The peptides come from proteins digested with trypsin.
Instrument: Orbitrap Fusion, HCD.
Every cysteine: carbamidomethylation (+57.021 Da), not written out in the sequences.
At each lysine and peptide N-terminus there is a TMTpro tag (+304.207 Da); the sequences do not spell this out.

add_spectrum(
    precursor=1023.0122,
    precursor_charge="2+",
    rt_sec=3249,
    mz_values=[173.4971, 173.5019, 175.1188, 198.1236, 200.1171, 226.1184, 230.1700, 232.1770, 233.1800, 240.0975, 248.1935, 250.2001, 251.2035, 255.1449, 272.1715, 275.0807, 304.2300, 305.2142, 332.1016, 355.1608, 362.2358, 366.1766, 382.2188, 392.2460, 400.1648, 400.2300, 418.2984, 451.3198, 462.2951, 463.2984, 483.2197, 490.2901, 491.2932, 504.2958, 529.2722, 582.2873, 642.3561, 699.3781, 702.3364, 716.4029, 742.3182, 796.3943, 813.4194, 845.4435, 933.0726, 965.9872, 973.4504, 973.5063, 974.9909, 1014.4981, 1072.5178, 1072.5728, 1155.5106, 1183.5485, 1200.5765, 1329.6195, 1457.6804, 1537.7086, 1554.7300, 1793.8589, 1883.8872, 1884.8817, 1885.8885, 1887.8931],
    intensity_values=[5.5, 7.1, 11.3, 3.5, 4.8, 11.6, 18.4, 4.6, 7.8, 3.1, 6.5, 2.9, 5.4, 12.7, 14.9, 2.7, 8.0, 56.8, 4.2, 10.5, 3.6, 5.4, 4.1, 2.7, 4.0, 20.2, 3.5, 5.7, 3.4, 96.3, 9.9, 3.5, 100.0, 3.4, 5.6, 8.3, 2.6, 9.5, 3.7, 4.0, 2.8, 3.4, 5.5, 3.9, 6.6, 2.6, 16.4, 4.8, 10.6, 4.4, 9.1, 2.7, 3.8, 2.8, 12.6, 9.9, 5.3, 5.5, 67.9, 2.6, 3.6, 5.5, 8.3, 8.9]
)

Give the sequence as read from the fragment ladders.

Precursor neutral mass is 2044.010 Da (m/z 1023.0122, charge state 2+).

Series: y; read from: C-terminus; start: water plus a proton (19.018):
y1 175.1188: +156.1010 = R
y2 272.1715: +97.0527 = P
y3 400.2300: +128.0585 = Q
y4 529.2722: +129.0422 = E
y5 642.3561: +113.0839 = L/I
y6 699.3781: +57.0220 = G
y7 813.4194: +114.0413 = N
y8 973.4504: +160.0310 = C(+57.02)
y9 1072.5178: +99.0674 = V
y10 1200.5765: +128.0587 = Q
y11 1329.6195: +129.0430 = E
y12 1457.6804: +128.0609 = Q
y13 1554.7300: +97.0496 = P
Step from the last y ion to MH+: 490.29 = W with the terminal +304.21

b ions in order from the N-terminus, measured from a proton (1.007):
b1 491.2932: +490.2859 = W with the terminal +304.21
b3 716.4029: +225.1097 = a gap that fits P + Q (order open)
b4 845.4435: +129.0406 = E
b5 973.5063: +128.0628 = Q
b6 1072.5728: +99.0665 = V

Sequence matched: WPQEQVCNGLEQPR (theoretical mass 2044.012 Da). Telling L from I takes more than these masses.

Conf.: secure
Marked peaks: 175.12 y1, 198.12 int(PQ-CO), 226.12 int(PQ), 255.14 y2-NH3, 272.17 y2, 275.08 int(CN), 305.21 cleaved tag, 332.10 int(CNG), 355.16 int(PQE), 382.22 y3-H2O, 400.23 y3, 463.30 a1, 483.22 int(PQEQ), 491.29 b1, 529.27 y4, 582.29 int(PQEQV), 642.36 y5, 699.38 y6, 716.40 b3, 742.32 int(PQEQVC), 796.39 y7-NH3, 813.42 y7, 845.44 b4, 973.45 y8, 973.51 b5, 1014.50 prec-NH3²⁺, 1072.52 y9, 1072.57 b6, 1183.55 y10-NH3, 1200.58 y10, 1329.62 y11, 1457.68 y12, 1537.71 y13-NH3, 1554.73 y13